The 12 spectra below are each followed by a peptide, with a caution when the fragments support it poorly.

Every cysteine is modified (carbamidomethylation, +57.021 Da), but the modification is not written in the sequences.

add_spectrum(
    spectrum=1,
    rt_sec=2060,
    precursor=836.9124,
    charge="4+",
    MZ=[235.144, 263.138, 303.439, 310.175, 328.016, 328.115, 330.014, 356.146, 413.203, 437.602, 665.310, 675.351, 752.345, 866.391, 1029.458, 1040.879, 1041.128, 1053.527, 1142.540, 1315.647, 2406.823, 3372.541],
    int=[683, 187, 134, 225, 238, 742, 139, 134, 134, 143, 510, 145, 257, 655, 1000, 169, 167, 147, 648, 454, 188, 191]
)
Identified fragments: 310.175 [y2] | 665.310 [y5] | 752.345 [y6] | 866.391 [y7] | 1029.458 [y8] | 1142.540 [y9] | 263.138 [b2] | 1315.647 [b12] | 235.144 [a2] | 328.115 [internal PDD] | 356.146 [internal PEE]
Peptide matches: {"VYGIDKPLEEGNPDDILTMVIYNSPEEYK isolated at M+3": 0.90}
Calculated monoisotopic mass: 3340.6061 Da
Order not fixed by the main ion series: V1-Y2, G3-N12, P13-V20, P25-E27, Y28-K29

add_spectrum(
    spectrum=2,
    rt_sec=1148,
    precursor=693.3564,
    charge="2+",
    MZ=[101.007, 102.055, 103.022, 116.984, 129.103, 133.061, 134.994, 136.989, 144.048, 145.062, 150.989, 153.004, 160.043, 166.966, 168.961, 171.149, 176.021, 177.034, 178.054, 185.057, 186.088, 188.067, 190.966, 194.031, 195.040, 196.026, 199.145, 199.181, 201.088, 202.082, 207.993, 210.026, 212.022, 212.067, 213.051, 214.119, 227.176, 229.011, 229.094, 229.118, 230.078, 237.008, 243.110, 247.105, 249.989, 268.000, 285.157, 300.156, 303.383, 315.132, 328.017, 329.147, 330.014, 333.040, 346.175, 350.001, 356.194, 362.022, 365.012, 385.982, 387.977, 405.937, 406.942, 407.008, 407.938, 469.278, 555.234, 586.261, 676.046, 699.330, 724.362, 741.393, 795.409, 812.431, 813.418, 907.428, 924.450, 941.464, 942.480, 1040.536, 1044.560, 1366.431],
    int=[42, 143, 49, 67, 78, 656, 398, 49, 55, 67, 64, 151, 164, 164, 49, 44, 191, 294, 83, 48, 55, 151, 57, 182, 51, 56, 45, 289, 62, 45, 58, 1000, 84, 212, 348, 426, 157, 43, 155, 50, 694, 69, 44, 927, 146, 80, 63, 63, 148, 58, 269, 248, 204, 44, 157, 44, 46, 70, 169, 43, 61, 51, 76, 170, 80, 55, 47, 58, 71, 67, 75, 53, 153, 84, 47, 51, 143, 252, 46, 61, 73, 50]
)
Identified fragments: 133.061 [y1] | 247.105 [y2] | 346.175 [y3] | 227.176 [b2] | 469.278 [b5] | 741.393 [b8] | 812.431 [b9] | 941.464 [b10] | 1040.536 [b11] | 229.094 [y2-H2O] | 230.078 [y2-NH3] | 329.147 [y3-NH3] | 724.362 [b8-NH3] | 795.409 [b9-NH3] | 924.450 [b10-NH3] | 199.181 [a2] | 243.110 [internal GNA] | 285.157 [internal IGN] | 300.156 [internal AEV] | 315.132 [internal NAE] | 356.194 [internal IGNA] | 102.055 [Imm-E]
Peptide matches: {"LIGNASANAEVVNN": 0.99}
Calculated monoisotopic mass: 1384.6947 Da
Precursor mass error: +2.6 ppm
Order not fixed by the main ion series: G3-A5, S6-N8

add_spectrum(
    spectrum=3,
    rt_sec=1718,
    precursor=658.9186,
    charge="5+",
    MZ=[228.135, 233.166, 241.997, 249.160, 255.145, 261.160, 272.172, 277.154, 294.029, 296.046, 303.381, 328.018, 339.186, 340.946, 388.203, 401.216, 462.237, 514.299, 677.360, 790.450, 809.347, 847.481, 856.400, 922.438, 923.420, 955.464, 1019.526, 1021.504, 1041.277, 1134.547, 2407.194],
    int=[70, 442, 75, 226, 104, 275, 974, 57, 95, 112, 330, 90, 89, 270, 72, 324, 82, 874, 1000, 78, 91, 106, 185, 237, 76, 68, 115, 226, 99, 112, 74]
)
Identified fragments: 272.172 [y2] | 401.216 [y3] | 514.299 [y4] | 677.360 [y5] | 339.186 [y5++] | 790.450 [y6] | 847.481 [y7] | 1019.526 [y9] | 1134.547 [y10] | 261.160 [b2] | 462.237 [b4] | 255.145 [y2-NH3] | 233.166 [a2] | 228.135 [internal NI] | 249.160 [internal LY-CO] | 277.154 [internal LY]
Peptide matches: {"IFNSPEEYKFNTNINGVSTDN[Deamidated]GGLYIEPR isolated at M+1": 0.85}
Calculated monoisotopic mass: 3288.5575 Da
Order not fixed by the main ion series: I1-F2, N3-S4, P5-T19, N21-G22, P28-R29

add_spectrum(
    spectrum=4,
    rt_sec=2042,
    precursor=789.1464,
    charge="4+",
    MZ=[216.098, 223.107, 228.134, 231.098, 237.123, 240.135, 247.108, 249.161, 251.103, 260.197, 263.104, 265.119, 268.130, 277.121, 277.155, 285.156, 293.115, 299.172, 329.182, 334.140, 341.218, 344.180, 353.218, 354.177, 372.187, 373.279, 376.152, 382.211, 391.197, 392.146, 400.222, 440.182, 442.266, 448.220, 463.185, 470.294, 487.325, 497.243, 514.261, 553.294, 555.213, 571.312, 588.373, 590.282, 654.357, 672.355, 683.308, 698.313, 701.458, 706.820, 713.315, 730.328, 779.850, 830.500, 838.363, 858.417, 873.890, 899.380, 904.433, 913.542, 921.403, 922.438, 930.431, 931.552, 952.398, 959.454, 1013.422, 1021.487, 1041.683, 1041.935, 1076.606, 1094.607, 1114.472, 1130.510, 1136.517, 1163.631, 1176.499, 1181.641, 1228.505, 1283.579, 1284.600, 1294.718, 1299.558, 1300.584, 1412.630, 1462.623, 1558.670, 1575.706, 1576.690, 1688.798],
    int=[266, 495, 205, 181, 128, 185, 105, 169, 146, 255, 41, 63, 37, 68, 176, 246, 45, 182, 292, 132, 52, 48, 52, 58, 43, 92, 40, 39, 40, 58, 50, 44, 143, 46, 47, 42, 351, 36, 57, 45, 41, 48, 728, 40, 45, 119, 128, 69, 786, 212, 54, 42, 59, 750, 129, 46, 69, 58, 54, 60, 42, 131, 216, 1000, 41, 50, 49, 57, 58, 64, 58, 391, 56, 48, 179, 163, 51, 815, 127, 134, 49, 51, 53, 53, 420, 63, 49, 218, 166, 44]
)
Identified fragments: 260.197 [y2] | 373.279 [y3] | 487.325 [y4] | 588.373 [y5] | 701.458 [y6] | 830.500 [y7] | 931.552 [y8] | 1094.607 [y9] | 1181.641 [y10] | 1294.718 [y11] | 299.172 [b3] | 400.222 [b4] | 514.261 [b5] | 730.328 [b7] | 858.417 [b8] | 1021.487 [b9] | 1136.517 [b10] | 1283.579 [b11] | 1412.630 [b12] | 706.820 [b12++] | 1575.706 [b13] | 1688.798 [b14] | 930.431 [b16++] | 470.294 [y4-NH3] | 913.542 [y8-H2O] | 1076.606 [y9-H2O] | 1163.631 [y10-H2O] | 382.211 [b4-H2O] | 497.243 [b5-NH3] | 713.315 [b7-NH3] | 698.313 [b12-NH3++] | 1558.670 [b13-NH3] | 779.850 [b13-NH3++] | 921.403 [b16-H2O++] | 216.098 [internal NT] | 223.107 [internal SY-CO] | 228.134 [internal LN] | 231.098 [internal TE] | 237.123 [internal YT-CO] | 247.108 [internal YT-H2O] | 249.161 [internal YL-CO] | 251.103 [internal SY] | 263.104 [internal DF] | 265.119 [internal YT] | 277.155 [internal YL] | 285.156 [internal LNG] | 293.115 [internal EY] | 329.182 [internal LTN] | 341.218 [internal NLI] | 344.180 [internal TEL] | 372.187 [internal NGLS] | 391.197 [internal YLN] | 392.146 [internal DFE] | 440.182 [internal FEY] | 442.266 [internal LTNL] | 448.220 [internal YLNG]
Peptide matches: {"IANTNSEKYDFEYLNGLSYTELTNLIK": 0.99}
Calculated monoisotopic mass: 3152.5554 Da
Precursor mass error: +0.4 ppm
Order not fixed by the main ion series: I1-N3, S6-E7, N15-G16, I26-K27

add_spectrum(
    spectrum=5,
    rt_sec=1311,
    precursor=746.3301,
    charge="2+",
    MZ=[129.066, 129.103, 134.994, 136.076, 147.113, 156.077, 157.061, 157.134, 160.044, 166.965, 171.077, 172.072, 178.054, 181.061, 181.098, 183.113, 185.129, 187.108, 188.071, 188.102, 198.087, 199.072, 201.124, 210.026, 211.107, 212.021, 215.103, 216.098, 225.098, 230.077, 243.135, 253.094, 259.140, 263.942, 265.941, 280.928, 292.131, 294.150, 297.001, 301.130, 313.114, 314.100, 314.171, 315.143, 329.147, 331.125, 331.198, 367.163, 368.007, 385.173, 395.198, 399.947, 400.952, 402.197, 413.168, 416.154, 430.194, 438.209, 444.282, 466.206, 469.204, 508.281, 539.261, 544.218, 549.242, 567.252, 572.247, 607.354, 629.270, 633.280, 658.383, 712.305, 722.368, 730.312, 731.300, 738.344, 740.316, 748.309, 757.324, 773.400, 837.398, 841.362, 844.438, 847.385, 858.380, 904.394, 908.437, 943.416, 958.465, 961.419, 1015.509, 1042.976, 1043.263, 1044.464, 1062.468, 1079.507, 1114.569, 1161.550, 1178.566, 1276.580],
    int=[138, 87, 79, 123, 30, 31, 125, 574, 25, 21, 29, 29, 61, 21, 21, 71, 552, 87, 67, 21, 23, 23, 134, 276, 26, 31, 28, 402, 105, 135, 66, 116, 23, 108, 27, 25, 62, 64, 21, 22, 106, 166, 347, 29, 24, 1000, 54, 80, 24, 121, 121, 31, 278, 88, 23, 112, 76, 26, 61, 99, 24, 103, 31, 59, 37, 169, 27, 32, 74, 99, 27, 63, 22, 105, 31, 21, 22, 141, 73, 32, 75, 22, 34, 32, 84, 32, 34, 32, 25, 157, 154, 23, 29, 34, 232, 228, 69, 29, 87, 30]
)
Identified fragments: 633.280 [y4] | 748.309 [y5] | 847.385 [y6] | 904.394 [y7] | 961.419 [y8] | 1062.468 [y9] | 1161.550 [y10] | 216.098 [b2] | 331.125 [b3] | 430.194 [b4] | 1044.464 [y9-H2O] | 198.087 [b2-H2O] | 199.072 [b2-NH3] | 313.114 [b3-H2O] | 314.100 [b3-NH3] | 413.168 [b4-NH3] | 841.362 [b9-H2O] | 188.102 [a2] | 402.197 [a4] | 329.147 [internal NDV] | 544.218 [internal N[Deamidated]HYQ] | 136.076 [Imm-Y]
Peptide matches: {"TNDVTGGVN[Deamidated]HYQW": 0.99}
Calculated monoisotopic mass: 1490.6426 Da
Precursor mass error: +2.0 ppm
Order not fixed by the main ion series: T1-N2, H10-W13

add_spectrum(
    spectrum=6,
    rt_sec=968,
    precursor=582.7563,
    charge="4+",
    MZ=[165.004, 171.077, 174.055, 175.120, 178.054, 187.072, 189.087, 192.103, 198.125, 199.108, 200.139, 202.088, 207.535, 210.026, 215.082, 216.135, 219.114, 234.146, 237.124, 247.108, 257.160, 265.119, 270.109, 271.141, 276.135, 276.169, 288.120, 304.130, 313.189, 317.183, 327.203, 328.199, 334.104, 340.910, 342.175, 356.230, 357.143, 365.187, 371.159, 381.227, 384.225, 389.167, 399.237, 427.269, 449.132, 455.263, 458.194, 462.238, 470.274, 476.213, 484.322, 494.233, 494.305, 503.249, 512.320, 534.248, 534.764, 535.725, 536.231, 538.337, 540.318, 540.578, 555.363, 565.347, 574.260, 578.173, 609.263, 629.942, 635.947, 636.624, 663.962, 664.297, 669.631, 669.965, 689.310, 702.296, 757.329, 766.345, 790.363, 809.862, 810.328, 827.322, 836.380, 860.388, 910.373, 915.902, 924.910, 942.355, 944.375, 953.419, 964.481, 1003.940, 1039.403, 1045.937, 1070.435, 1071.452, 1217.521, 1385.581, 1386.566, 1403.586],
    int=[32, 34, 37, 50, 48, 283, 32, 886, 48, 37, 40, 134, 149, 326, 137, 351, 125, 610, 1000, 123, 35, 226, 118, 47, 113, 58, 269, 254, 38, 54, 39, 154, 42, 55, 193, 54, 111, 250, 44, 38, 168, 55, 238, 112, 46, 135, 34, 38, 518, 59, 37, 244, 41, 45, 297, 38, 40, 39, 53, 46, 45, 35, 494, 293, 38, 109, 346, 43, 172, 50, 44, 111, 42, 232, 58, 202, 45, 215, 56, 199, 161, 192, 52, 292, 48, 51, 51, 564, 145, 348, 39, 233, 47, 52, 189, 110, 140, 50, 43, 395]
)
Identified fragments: 234.146 [y2] | 365.187 [y3] | 494.233 [y4] | 827.322 [y6] | 942.355 [y7] | 535.725 [y8++] | 1217.521 [y9] | 1403.586 [y11] | 702.296 [y11++] | 766.345 [y12++] | 809.862 [y13++] | 924.910 [y15++] | 953.419 [y16++] | 635.947 [y16+++] | 1003.940 [y17++] | 669.631 [y17+++] | 860.388 [b15++] | 216.135 [y2-H2O] | 1385.581 [y11-H2O] | 1386.566 [y11-NH3] | 757.329 [y12-H2O++] | 915.902 [y15-H2O++] | 304.130 [b3-H2O] | 270.109 [internal TGE-H2O] | 288.120 [internal TGE] | 317.183 [internal TSK] | 389.167 [internal TGET] | 449.132 [internal DW[Dioxidation]D] | 462.238 [internal KGEF] | 578.173 [internal DW[Dioxidation]DE]
Peptide matches: {"GTYTGETSKGEFKDW[Dioxidation]DEMSK": 0.90}
Calculated monoisotopic mass: 2326.9900 Da
Precursor mass error: +2.6 ppm
Order not fixed by the main ion series: G1-Y3, E6-T7, G10-E11, S19-K20

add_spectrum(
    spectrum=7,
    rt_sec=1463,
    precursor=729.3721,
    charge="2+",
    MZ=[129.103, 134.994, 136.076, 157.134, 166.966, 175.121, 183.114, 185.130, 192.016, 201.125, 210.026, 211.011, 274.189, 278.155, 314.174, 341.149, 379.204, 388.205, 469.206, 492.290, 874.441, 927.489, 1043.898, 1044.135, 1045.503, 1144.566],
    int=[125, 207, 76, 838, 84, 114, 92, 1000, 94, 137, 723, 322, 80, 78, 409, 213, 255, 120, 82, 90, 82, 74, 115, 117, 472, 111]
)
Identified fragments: 278.155 [y2] | 379.204 [y3] | 492.290 [y4] | 874.441 [y8] | 1045.503 [y10] | 1144.566 [y11] | 185.130 [b2] | 314.174 [b3] | 129.103 [y1-H2O] | 157.134 [a2]
Peptide matches: {"ALEVGNAD[Dehydrated]DVLTMK": 0.45, "ALEVGNADD[Dehydrated]VLTMK": 0.45}
Same sequence; the site is what is uncertain.

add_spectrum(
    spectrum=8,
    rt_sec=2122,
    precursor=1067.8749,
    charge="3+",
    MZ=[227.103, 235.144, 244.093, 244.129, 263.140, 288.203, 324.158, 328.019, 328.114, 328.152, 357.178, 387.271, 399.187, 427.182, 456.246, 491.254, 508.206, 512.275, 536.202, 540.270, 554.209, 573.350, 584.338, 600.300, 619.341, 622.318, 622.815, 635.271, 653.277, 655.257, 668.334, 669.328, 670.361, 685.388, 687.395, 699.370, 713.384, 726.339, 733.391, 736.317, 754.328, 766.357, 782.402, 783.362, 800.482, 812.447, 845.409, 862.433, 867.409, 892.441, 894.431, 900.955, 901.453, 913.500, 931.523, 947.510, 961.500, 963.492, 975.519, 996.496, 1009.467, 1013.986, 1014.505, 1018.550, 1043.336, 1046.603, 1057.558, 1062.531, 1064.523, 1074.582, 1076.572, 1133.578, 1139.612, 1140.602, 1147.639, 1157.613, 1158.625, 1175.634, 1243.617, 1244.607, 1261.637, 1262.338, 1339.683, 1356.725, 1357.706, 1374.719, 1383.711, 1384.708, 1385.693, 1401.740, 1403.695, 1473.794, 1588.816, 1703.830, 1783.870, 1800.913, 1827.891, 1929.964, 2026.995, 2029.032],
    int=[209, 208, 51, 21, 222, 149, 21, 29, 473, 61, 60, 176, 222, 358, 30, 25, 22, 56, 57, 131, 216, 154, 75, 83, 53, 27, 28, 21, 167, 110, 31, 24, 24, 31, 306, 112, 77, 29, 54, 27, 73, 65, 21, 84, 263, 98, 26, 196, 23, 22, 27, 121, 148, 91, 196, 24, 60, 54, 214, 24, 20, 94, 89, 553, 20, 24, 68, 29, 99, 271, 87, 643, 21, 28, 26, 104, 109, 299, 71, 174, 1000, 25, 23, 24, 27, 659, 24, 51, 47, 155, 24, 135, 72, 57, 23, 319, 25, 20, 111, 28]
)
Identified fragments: 288.203 [y2] | 387.271 [y3] | 573.350 [y4] | 687.395 [y5] | 800.482 [y6] | 931.523 [y7] | 1018.550 [y8] | 1133.578 [y9] | 1261.637 [y10] | 1374.719 [y11] | 1473.794 [y12] | 1588.816 [y13] | 1703.830 [y14] | 1800.913 [y15] | 900.955 [y15++] | 1929.964 [y16] | 2026.995 [y17] | 1013.986 [y17++] | 1064.523 [y18++] | 263.140 [b2] | 491.254 [b4] | 619.341 [b5] | 733.391 [b6] | 862.433 [b7] | 975.519 [b8] | 1074.582 [b9] | 1175.634 [b10] | 1401.740 [b12] | 1827.891 [b16] | 670.361 [y5-NH3] | 1243.617 [y10-H2O] | 1244.607 [y10-NH3] | 622.318 [y10-H2O++] | 622.815 [y10-NH3++] | 1356.725 [y11-H2O] | 1357.706 [y11-NH3] | 1783.870 [y15-NH3] | 892.441 [y15-NH3++] | 845.409 [b7-NH3] | 1057.558 [b9-NH3] | 1157.613 [b10-H2O] | 1158.625 [b10-NH3] | 1383.711 [b12-H2O] | 1384.708 [b12-NH3] | 235.144 [a2] | 1147.639 [a10] | 227.103 [internal PE] | 244.093 [internal NE] | 244.129 [internal DK] | 324.158 [internal PEP] | 328.114 [internal PDD] | 328.152 [internal TPE] | 357.178 [internal NEI] | 427.182 [internal PDDV] | 456.246 [internal NEIV] | 540.270 [internal PDDVI] | 554.209 [internal PEPDD] | 653.277 [internal PEPDDV] | 901.453 [y15++ isotope]
Peptide matches: {"YVIDKNEIVTPEPDDVIQDSMLNWVIR": 0.99}
Calculated monoisotopic mass: 3200.6064 Da
Precursor mass error: -1.1 ppm
Order not fixed by the main ion series: Y1-V2, I3-D4, I26-R27

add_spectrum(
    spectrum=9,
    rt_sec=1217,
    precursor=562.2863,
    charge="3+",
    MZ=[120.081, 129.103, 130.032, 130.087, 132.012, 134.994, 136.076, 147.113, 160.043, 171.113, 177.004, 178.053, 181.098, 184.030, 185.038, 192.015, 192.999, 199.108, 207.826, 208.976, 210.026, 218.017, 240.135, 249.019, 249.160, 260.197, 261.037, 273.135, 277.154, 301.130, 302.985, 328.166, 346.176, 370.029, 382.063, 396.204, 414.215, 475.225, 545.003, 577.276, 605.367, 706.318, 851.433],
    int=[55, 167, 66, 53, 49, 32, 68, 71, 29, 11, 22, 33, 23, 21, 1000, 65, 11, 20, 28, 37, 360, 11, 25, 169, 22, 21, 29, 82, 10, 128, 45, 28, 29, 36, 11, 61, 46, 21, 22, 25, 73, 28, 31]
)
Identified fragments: 147.113 [y1] | 260.197 [y2] | 605.367 [y5] | 851.433 [y7] | 301.130 [b2] | 414.215 [b3] | 577.276 [b4] | 706.318 [b5] | 475.225 [b7++] | 129.103 [y1-H2O] | 130.087 [y1-NH3] | 396.204 [b3-H2O] | 273.135 [a2] | 328.166 [internal PTF-H2O] | 346.176 [internal PTF] | 120.081 [Imm-F] | 136.076 [Imm-Y]
Peptide matches: {"HYLYEKDMPTFIK": 0.99}
Calculated monoisotopic mass: 1683.8331 Da
Precursor mass error: +2.4 ppm
Order not fixed by the main ion series: H1-Y2, P9-F11

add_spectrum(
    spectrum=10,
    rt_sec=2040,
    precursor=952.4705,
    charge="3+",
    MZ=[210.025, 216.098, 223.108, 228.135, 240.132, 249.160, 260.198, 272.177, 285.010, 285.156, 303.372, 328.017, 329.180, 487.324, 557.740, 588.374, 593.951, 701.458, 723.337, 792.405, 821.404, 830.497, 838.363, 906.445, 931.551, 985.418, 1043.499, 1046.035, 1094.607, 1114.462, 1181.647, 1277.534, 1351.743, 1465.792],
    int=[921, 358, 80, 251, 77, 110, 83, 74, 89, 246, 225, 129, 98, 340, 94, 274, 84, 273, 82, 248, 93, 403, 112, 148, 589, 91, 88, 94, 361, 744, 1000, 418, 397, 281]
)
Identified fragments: 260.198 [y2] | 487.324 [y4] | 588.374 [y5] | 701.458 [y6] | 830.497 [y7] | 931.551 [y8] | 1094.607 [y9] | 1181.647 [y10] | 1351.743 [y12] | 1465.792 [y13] | 216.098 [b2] | 723.337 [b6] | 838.363 [b7] | 985.418 [b8] | 1114.462 [b9] | 557.740 [b9++] | 1277.534 [b10] | 228.135 [internal LN] | 285.156 [internal LNG] | 329.180 [internal LTN]
Peptide matches: {"TNSEKYDFEYLNGLSYTELTNLIK": 0.99}
Calculated monoisotopic mass: 2854.3913 Da
Precursor mass error: -0.6 ppm
Order not fixed by the main ion series: T1-N2, S3-Y6, G13-L14, N21-L22, I23-K24

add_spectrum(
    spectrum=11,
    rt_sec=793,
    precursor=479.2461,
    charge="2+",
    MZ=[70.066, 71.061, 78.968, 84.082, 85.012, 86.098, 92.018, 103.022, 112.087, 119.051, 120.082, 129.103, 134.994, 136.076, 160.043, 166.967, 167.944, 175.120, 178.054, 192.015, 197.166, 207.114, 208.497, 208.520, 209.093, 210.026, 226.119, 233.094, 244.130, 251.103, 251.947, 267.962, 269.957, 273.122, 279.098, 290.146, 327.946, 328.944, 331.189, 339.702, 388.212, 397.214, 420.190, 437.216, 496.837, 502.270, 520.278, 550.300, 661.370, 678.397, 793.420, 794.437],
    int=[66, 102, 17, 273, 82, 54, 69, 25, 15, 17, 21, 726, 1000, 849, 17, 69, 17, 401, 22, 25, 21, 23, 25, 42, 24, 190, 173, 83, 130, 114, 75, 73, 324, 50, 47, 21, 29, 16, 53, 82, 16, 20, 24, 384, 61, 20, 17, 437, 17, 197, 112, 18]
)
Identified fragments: 175.120 [y1] | 290.146 [y2] | 437.216 [y3] | 550.300 [y4] | 678.397 [y5] | 339.702 [y5++] | 793.420 [y6] | 397.214 [y6++] | 279.098 [b2] | 520.278 [b4] | 273.122 [y2-NH3] | 420.190 [y3-NH3] | 661.370 [y5-NH3] | 331.189 [y5-NH3++] | 388.212 [y6-H2O++] | 502.270 [b4-H2O] | 251.103 [a2] | 244.130 [internal DK] | 84.082 [Imm-K-NH3] | 86.098 [Imm-L/I] | 112.087 [Imm-R-NH3] | 120.082 [Imm-F] | 136.076 [Imm-Y]
Peptide matches: {"YDKIFDR isolated at M+1": 0.99}
Calculated monoisotopic mass: 955.4763 Da
Order not fixed by the main ion series: none

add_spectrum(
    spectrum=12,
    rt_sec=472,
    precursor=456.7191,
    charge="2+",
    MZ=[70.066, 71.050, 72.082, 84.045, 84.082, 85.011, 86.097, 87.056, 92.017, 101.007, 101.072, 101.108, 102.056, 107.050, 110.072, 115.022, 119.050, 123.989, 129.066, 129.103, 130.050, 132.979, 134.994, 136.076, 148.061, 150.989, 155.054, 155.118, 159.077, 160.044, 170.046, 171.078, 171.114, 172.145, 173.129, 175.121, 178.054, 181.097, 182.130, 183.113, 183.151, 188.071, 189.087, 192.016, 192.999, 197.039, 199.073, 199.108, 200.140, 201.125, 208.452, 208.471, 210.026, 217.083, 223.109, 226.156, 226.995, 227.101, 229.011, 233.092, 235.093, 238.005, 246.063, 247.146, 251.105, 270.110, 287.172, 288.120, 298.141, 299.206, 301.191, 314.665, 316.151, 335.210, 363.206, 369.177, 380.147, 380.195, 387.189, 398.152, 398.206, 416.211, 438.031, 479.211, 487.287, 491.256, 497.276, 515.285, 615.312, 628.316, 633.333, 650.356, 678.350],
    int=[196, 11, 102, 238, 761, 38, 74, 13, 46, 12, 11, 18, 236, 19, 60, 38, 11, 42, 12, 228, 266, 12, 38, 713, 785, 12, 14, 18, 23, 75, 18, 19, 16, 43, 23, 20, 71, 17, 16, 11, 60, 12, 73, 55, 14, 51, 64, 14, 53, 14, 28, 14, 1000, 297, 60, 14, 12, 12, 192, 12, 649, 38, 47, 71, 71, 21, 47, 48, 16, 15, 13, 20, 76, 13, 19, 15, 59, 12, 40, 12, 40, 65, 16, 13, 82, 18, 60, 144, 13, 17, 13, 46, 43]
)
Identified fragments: 148.061 [y1] | 235.093 [y2] | 200.140 [b2] | 287.172 [b3] | 416.211 [b4] | 515.285 [b5] | 678.350 [b6] | 130.050 [y1-H2O] | 217.083 [y2-H2O] | 380.147 [y3-H2O] | 479.211 [y4-H2O] | 182.130 [b2-H2O] | 183.113 [b2-NH3] | 398.206 [b4-H2O] | 497.276 [b5-H2O] | 101.108 [a1] | 172.145 [a2] | 487.287 [a5] | 650.356 [a6] | 159.077 [internal AS] | 223.109 [internal YS-CO] | 233.092 [internal YS-H2O] | 251.105 [internal YS] | 270.110 [internal ASE-H2O] | 288.120 [internal ASE] | 298.141 [internal SEV-H2O] | 316.151 [internal SEV] | 387.189 [internal ASEV] | 72.082 [Imm-V] | 84.045 [Imm-E-H2O] | 84.082 [Imm-K-NH3] | 102.056 [Imm-E] | 136.076 [Imm-Y]
Peptide matches: {"KASEVYSE": 0.99}
Calculated monoisotopic mass: 911.4236 Da
Precursor mass error: +0.0 ppm
Order not fixed by the main ion series: K1-A2

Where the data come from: Cleavage enzyme: trypsin. Run on Q Exactive HF, fragmented with HCD.